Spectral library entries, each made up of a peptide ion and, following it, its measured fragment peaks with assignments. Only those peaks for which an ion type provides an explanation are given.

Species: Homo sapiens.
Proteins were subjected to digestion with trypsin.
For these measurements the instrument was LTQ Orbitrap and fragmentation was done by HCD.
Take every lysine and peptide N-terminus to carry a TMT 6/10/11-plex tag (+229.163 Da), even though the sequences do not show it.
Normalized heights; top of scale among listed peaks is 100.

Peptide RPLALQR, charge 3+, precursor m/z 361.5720
112.087 20 imm R-17
158.093 16 y1-17
175.119 84 y1
193.640 11 b1^2+
230.170 100 whole tag
286.151 17 y2-17
303.178 18 y2
334.227 25 b4^2+
390.770 12 b5^2+
416.264 25 y3
487.300 44 y4
579.382 13 b3-17
600.383 12 y5
650.419 10 b4-17
697.436 26 y6
Estimated confidence: secure

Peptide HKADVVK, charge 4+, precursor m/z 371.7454
110.071 18 imm H
184.118 34 b1^2+
230.170 69 whole tag
242.167 5 b2^3+
265.846 4 b3^3+
304.189 17 b4^3+
362.747 22 b2^2+
367.230 8 b1
376.276 62 y1
398.266 7 b3^2+
455.779 100 b4^2+
475.344 20 y2
505.313 3 b5^2+
544.326 3 internal KAD
Estimated confidence: secure

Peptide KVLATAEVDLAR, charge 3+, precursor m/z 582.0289
158.093 12 y1-17
175.119 64 y1
229.130 8 y2-17
230.170 100 whole tag
294.218 20 b1^2+
343.752 23 b2^2+
359.240 42 y3
400.295 24 b3^2+
435.813 18 b4^2+
486.338 22 b5^2+
512.851 7 b6-18^2+
521.855 16 b6^2+
573.338 17 y5
586.375 36 b7^2+
693.424 26 b9^2+
874.463 9 y8
945.500 14 y9
1058.586 7 y10
1157.650 10 y11
Estimated confidence: secure

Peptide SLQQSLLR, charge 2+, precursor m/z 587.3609
112.087 10 imm R-17
158.092 18 y1-17
175.119 93 y1
230.170 100 whole tag
271.177 17 y2-17
289.207 11 a1
317.203 22 b1
402.292 8 a2
430.286 27 b2
558.345 44 b3
616.378 8 y5
686.404 26 b4
744.440 9 y6
745.441 14 a5
755.424 16 b5-18
773.436 47 b5
857.522 14 y7
886.520 16 b6
Estimated confidence: secure

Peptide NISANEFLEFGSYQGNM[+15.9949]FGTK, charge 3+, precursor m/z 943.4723
120.081 100 imm F
136.076 25 imm Y
230.171 39 whole tag
243.135 7 internal LE
344.214 11 b1
376.276 27 y1
457.297 16 b2
477.324 10 y2
534.344 32 y3
544.331 15 b3
597.357 7 b4-18
615.367 16 b4
681.415 22 y4
729.410 29 b5
764.447 13 y5-64
830.454 23 a6
858.452 74 b6
935.516 24 y7-64
977.531 11 a7
999.515 10 y7
1005.521 48 b7
1063.576 10 y8-64
1118.605 15 b8
1247.648 12 b9
Estimated confidence: secure